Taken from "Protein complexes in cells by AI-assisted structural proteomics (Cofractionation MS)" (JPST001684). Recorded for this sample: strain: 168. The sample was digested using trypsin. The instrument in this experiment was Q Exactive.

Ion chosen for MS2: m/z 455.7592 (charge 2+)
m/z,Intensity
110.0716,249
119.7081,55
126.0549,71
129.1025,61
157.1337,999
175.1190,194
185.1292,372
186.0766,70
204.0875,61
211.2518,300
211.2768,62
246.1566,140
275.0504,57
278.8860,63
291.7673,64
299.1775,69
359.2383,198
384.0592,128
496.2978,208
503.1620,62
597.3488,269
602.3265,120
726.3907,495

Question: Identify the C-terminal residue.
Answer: Residue: arginine (R).

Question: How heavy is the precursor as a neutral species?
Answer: Neutral mass = 2 × (m/z − 1.00728) = 909.504 Da.

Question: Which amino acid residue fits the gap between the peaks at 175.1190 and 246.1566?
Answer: The difference is 71.0376, which corresponds to alanine (A), residue mass 71.0371.

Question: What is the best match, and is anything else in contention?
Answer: ALETHLAR - almost certain, 99%

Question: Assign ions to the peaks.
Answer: 110.0716 Imm-H | 157.1337 a(2) | 175.1190 y(1) | 185.1292 b(2) | 246.1566 y(2) | 299.1775 y(5)++ | 359.2383 y(3) | 496.2978 y(4) | 597.3488 y(5) | 726.3907 y(6)